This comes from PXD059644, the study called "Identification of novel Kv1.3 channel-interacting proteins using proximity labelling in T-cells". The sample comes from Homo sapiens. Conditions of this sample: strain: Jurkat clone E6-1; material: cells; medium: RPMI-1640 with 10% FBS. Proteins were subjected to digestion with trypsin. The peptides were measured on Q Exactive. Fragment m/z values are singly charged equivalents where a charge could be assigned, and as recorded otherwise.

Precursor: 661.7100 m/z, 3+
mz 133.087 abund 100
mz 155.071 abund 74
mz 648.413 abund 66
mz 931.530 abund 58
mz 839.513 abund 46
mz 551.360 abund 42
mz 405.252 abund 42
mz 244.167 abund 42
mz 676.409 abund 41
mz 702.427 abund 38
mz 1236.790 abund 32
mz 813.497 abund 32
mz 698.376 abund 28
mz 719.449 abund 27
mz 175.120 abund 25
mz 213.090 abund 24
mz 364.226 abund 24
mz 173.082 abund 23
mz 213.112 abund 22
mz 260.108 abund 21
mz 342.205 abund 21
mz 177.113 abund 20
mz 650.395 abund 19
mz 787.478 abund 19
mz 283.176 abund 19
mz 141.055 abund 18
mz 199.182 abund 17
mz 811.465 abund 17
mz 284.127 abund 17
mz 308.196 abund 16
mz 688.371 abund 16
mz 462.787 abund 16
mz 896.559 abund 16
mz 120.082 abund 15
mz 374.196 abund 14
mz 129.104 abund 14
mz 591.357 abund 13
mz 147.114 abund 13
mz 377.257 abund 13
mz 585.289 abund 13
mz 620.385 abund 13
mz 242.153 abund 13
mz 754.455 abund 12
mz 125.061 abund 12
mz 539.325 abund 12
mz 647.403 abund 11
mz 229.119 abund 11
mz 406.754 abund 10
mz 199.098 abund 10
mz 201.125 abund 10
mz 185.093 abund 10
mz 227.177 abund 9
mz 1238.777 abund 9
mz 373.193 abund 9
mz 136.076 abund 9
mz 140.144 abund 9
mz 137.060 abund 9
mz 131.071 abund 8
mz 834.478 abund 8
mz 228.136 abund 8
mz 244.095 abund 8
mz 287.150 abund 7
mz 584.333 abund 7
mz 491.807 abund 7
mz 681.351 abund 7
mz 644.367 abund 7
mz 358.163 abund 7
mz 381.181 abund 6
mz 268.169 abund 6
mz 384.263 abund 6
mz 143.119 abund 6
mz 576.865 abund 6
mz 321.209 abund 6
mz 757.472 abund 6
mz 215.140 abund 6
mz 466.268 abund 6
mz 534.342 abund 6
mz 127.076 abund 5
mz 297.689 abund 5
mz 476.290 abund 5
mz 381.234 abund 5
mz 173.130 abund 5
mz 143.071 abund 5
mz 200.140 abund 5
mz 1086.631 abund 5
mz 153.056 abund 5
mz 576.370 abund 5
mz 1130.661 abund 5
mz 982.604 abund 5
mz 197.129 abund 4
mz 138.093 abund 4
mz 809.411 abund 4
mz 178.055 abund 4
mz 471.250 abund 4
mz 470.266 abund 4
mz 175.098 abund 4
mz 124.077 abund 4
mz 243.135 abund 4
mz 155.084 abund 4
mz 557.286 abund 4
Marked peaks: 147.114 (y1+), 244.167 (y2+), 551.360 (y5+), 648.413 (y6+), 719.449 (y7+), 834.478 (y8+), 931.530 (y9+), 466.268 (y9++), 227.177 (b2+), 342.205 (b3+), 584.333 (b5+), 698.376 (b6+), 811.465 (b7+), 129.104 (y1-H2O+), 702.427 (y7-NH3+), 681.351 (b6-NH3+), 199.182 (a2+), 284.127 (int(PDA)), 358.163 (int(DLE)), 381.181 (int(PDAP)), 405.252 (int(PPPI)), 470.266 (int(LENI)), 471.250 (int(LDLE))
Best match: LLDLENIQIPDAPPPIPK - 99%
Modifications: none | Backbone bonds with an ion: 12 of 17 | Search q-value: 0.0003 | From protein: Engulfment and cell motility protein 1 (ELMO1, Q92556) | Position in protein: 698-715 | Neutral mass: 1982.108 Da